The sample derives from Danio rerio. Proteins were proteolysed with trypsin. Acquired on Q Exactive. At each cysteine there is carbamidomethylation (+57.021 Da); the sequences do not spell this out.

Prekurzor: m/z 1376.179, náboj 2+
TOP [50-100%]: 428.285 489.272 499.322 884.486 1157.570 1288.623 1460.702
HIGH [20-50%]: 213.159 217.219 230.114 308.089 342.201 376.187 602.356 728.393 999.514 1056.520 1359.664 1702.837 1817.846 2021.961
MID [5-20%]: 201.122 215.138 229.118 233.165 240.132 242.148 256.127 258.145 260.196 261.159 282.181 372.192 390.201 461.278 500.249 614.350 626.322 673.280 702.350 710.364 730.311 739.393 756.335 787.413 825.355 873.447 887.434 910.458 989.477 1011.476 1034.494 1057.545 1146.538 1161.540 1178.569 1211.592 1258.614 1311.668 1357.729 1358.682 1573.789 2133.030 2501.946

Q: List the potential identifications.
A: IVEFLQGFDEITAMTGDGVNDAPALK (0.99)

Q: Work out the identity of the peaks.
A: 260.196 y2; 428.285 y4; 499.322 y5; 614.350 y6; 728.393 y7; 884.486 y9; 999.514 y10; 1056.520 y11; 1157.570 y12; 1288.623 y13; 1359.664 y14; 1460.702 y15; 1573.789 y16; 787.413 y16++; 1702.837 y17; 1817.846 y18; 2021.961 y20; 1011.476 y20++; 213.159 b2; 342.201 b3; 489.272 b4; 602.356 b5; 1178.569 b10; 1161.540 b10-NH3; 461.278 a4; 201.122 internal VE-CO; 215.138 internal IT; 229.118 internal VE; 233.165 internal FL-CO; 240.132 internal APA; 242.148 internal LQ; 261.159 internal FL; 282.181 internal PAL; 372.192 internal EFL-H2O; 376.187 internal VEF; 390.201 internal EFL

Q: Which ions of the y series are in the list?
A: y2, y4, y5, y6, y7, y9, y10, y11, y12, y13, y14, y15, y16, y17, y18 and y20.

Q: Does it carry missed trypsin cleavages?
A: There are none.

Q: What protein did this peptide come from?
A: Calcium-transporting ATPase (atp2a2a, A0A8M2BEU8), residues 685 to 710 (not unique: other genes encoding it, 1).

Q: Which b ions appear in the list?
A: b2, b3, b4, b5 and b10.